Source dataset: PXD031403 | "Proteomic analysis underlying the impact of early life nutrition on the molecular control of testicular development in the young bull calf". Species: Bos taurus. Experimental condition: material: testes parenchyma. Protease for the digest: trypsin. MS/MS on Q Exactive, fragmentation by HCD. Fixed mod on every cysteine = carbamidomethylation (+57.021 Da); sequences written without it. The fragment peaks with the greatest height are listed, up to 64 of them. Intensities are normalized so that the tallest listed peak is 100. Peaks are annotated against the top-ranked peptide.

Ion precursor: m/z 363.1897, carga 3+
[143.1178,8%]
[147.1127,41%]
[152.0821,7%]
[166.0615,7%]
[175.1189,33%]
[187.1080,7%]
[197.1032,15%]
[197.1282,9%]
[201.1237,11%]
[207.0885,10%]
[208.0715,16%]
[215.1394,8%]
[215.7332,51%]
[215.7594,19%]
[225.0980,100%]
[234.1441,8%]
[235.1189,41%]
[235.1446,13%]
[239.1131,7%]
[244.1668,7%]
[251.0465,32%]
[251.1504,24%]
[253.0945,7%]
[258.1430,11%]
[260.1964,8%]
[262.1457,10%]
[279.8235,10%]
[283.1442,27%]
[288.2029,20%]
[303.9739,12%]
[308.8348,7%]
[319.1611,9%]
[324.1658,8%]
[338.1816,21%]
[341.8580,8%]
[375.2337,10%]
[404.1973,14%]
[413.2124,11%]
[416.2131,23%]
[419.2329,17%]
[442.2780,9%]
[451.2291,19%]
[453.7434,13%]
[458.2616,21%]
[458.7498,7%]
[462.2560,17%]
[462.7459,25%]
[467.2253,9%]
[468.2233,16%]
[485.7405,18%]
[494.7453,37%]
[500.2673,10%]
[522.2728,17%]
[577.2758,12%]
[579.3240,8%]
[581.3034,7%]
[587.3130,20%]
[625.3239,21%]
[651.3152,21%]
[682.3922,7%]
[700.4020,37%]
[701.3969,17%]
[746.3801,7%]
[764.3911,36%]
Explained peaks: 700.4020 -> y6-CH4SO, 494.7453 -> y8^2, 764.3911 -> y6, 175.1189 -> y1, 462.7459 -> y8-CH4SO^2, 651.3152 -> y5, 338.1816 -> SHL internal, 587.3130 -> y5-CH4SO, 288.2029 -> y2, 451.2291 -> y7^2, 485.7405 -> y8-H2O^2, 419.2329 -> b4-H2O, 522.2728 -> y4, 467.2253 -> SHLE internal, 324.1658 -> b3, 341.8580 -> precursor-CH4SO^3, 187.1080 -> b2, 746.3801 -> y6-H2O
Possible peptides:
1. VSHLESM(ox)LR (near certain)
Precursor mass error: -1.8 ppm | Taxon: Bos taurus | Neutral mass: 1086.547 Da | Order taken from the database: S6-M7